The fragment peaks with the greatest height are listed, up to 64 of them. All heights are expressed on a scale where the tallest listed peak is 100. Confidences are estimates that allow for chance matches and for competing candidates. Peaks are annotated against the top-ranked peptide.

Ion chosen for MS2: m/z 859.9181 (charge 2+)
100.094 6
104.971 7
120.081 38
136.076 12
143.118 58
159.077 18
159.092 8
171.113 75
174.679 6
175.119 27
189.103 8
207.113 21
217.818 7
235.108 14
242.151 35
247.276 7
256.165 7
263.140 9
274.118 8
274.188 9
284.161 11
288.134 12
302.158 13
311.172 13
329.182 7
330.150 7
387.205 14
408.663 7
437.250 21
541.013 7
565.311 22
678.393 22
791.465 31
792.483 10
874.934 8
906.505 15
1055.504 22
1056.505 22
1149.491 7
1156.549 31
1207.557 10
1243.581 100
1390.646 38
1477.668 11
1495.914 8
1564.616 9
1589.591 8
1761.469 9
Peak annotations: 175.12 y1; 274.19 y2; 437.25 y3; 565.31 y4; 678.39 y5; 906.51 y7; 1055.50 y8; 1156.55 y9; 1243.58 y10; 1390.65 y11; 1477.67 y12; 171.11 b2; 242.15 b3; 329.18 b4; 311.17 b4-H2O; 143.12 a2; 159.08 internal AS; 207.11 internal SF-CO; 235.11 internal SF; 263.14 internal YV; 120.08 immonium F; 136.08 immonium Y; 1056.51 y8 isotope
Candidate: GLASFSTC(+45.99)DLIQYVR - almost certain
Modifications: methylthio (MMTS) blocking on C8
Elemental formula: C75H119N19O23S2
Precursor error: +2.8 ppm
Intensity explained: 73%
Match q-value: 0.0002
Stretches of unproven order: G1-L2, D9-L10

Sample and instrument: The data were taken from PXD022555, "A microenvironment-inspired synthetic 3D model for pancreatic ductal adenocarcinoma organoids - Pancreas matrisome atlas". Sample source (organism): Mus musculus. Conditions of this sample: strain: C57BL/6; material: pancreas; health: normal; extract: extracellular matrix proteins. Digested with trypsin. The instrument was Q Exactive HF-X.